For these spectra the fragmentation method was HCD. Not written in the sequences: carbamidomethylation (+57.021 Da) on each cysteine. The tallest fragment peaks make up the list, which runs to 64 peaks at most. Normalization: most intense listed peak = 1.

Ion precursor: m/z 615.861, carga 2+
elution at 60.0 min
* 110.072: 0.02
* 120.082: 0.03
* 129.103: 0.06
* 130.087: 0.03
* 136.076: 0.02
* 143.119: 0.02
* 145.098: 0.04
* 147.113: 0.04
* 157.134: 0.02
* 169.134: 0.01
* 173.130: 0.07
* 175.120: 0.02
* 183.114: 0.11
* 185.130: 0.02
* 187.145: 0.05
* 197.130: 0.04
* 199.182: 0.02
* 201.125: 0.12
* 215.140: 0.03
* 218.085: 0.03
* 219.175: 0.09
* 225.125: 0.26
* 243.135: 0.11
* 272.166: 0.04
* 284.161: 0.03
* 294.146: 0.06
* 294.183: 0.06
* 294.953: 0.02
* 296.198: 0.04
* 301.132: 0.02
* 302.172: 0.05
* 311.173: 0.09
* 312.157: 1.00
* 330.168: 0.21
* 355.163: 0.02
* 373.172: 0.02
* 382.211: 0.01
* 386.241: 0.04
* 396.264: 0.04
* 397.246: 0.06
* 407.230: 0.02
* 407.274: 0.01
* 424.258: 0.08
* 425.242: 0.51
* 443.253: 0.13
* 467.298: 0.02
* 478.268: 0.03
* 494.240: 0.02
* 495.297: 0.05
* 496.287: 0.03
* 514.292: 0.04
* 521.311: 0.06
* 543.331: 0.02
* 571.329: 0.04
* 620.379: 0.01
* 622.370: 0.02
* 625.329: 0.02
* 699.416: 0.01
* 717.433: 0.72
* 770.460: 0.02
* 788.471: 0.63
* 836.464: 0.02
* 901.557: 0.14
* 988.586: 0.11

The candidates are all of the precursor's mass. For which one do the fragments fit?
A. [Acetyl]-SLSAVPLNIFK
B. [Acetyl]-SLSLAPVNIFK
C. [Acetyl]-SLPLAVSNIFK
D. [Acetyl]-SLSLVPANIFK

Choice B, [Acetyl]-SLSLAPVNIFK. Count of matched b and y ions: 7 for A, 12 for B, 5 for C and 9 for D.

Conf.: firm
Peaks accounted for: immonium F (120.082) | y1-H2O (129.103) | y1-NH3 (130.087) | y1 (147.113) | int LA-CO (157.134) | int PV-CO (169.134) | int LS-CO (173.130) | int LS-H2O (183.114) | int LA (185.130) | int PV (197.130) | int LS (201.125) | a2 (215.140) | b2-H2O (225.125) | b2 (243.135) | y2 (294.183) | a3 (302.172) | int PVN (311.173) | b3-H2O (312.157) | b3 (330.168) | int APVN (382.211) | int PVNI (424.258) | b4-H2O (425.242) | b4 (443.253) | b5 (514.292) | y4 (521.311) | int PVNIF (571.329) | y5 (620.379) | y6 (717.433) | y7 (788.471) | y8 (901.557) | y9 (988.586)